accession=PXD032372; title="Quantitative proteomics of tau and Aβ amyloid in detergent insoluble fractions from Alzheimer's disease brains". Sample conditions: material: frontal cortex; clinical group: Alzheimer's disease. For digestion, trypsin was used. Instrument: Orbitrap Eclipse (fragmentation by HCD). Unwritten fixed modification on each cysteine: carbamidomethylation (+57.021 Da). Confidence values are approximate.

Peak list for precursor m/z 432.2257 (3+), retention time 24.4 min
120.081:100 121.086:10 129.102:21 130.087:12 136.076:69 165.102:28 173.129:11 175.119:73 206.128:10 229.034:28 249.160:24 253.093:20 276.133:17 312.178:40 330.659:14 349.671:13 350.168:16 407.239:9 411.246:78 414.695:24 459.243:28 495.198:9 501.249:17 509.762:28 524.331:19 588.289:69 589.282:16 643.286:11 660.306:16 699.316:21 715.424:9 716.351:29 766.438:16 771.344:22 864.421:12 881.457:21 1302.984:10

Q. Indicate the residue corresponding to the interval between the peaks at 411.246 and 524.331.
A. The match is leucine or isoleucine (L/I): gap 113.085, residue mass 113.084.

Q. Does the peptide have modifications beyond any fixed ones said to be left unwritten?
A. No, none to report.

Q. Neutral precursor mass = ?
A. 1293.655 Da, found by subtracting 1.00728 from the m/z and multiplying the difference by 3.

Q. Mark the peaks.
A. 175.12 (y1), 312.18 (y2), 411.25 (y3), 206.13 (y3++), 524.33 (y4), 766.44 (y6), 881.46 (y7), 509.76 (y8++), 643.29 (b5), 771.34 (b6), 501.25 (y8-NH3++), 249.16 (a2), 253.09 (int(HD)), 495.20 (int(HDNQ)), 136.08 (imm Y)

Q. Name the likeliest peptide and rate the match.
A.
- YLHDNQIVHR [firm, 99%]

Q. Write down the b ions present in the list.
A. b5 and b6.

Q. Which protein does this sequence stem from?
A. Mitogen-activated protein kinase kinase kinase 5 (MAP3K5, Q99683), residues 793 to 802.

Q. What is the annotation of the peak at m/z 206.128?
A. At m/z 206.128 the ion is y3++, which denotes the last 3 residues (VHR), charge 2+.

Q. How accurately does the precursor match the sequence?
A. m/z (calc) = 432.2265; error = -2.0 ppm.